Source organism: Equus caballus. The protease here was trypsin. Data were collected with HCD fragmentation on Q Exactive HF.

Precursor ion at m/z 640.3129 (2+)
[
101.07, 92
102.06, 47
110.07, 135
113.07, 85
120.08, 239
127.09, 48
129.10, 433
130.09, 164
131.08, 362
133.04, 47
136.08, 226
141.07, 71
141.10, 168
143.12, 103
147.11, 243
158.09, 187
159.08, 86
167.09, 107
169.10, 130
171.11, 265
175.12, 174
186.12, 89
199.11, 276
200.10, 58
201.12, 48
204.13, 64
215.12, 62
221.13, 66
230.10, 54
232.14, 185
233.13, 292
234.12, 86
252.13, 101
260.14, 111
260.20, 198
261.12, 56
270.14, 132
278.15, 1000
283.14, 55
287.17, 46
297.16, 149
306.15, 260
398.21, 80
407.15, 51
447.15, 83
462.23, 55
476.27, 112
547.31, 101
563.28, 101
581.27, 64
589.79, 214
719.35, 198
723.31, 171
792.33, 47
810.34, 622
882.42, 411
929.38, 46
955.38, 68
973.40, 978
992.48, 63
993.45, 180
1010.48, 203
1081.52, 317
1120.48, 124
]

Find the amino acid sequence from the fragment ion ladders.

Taking the precursor at m/z 640.3129 with its charge of 2+, we get a neutral mass of 1278.611 Da.

y series, read from the C-terminus, beginning at water plus a proton (19.018):
y1 147.11: +128.09 = K
y2 260.20: +113.09 = L/I
y4 476.27: +216.07 = a mass that would fit D + T, or E + S
y5 547.31: +71.04 = A
y6 719.35: +172.04 = D(+57.02)
y7 882.42: +163.07 = Y
y8 1010.48: +128.06 = Q
y9 1081.52: +71.04 = A
Mass difference, last y ion to MH+: 198.10 = a mass that would fit P + T

b-ion series, N-terminus onward, starting at 1.007 (a proton):
b2 199.11: +198.10 = a mass that would fit P + T
b3 270.14: +71.03 = A
b4 398.21: +128.07 = Q

Together the steps give {198.10}AQYD(+57.02)A{216.07}LK, with each open stretch written as its mass. L is written for L/I.

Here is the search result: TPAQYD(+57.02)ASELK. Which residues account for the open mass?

- TP: calculated 198.100, observed 198.10
- SE: calculated 216.075, observed 216.07
Its calculated mass is 1278.609 Da, and the precursor gives 1278.611.

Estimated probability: 0.90
Assigned peaks:
101.07,immonium Q
102.06,immonium E
129.10,y1-H2O
130.09,y1-NH3
136.08,immonium Y
147.11,y1
171.11,a2
199.11,b2
252.13,b3-H2O
260.20,y2
270.14,b3
297.16,internal PAQ
398.21,b4
407.15,internal YD(+57.02)A
476.27,y4
547.31,y5
581.27,y10-NH3(2+)
589.79,y10(2+)
719.35,y6
882.42,y7
992.48,y8-H2O
993.45,y8-NH3
1010.48,y8
1081.52,y9